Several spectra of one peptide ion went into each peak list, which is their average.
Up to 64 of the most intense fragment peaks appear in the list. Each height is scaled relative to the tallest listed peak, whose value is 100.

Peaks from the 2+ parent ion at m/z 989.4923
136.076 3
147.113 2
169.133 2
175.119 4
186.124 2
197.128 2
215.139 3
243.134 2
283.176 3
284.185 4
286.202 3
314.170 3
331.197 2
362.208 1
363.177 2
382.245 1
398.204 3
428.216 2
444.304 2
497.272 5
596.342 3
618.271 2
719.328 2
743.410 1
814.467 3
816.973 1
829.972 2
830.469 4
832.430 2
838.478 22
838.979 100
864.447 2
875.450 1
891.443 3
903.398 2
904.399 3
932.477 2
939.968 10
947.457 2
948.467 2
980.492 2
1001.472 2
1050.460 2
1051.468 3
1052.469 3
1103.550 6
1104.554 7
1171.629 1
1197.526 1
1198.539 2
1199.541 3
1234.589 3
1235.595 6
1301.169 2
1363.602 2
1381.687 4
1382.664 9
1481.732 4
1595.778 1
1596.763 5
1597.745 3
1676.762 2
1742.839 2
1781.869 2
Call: VPK[+58.0055]DVFMGVDELQVGMR
Reliability: very strong
Chemical formula: C86H140N22O27S2; Share of listed intensity explained: 21%; Bonds covered: 11 of 16; From protein: FKBP-type peptidyl-prolyl cis-trans isomerase SlyD (slyD, P0A9K9); Protein's organism: Escherichia coli
Identified fragments: 175.12 [y1] | 363.18 [y3] | 832.43 [y7] | 947.46 [y8] | 1103.55 [y10] | 1234.59 [y11] | 1381.69 [y12] | 1595.78 [y14] | 1781.87 [y15] | 891.44 [y15++] | 939.97 [y16++] | 197.13 [b2] | 875.45 [b7] | 932.48 [b8] | 1363.60 [y12-H2O] | 1597.75 [b14-H2O] | 169.13 [a2] | 980.49 [parent-H2O++] | 948.47 [y8 M+1] | 1104.55 [y10 M+1]

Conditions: The biological material was derived from Escherichia coli. Which fragmentation method? HCD.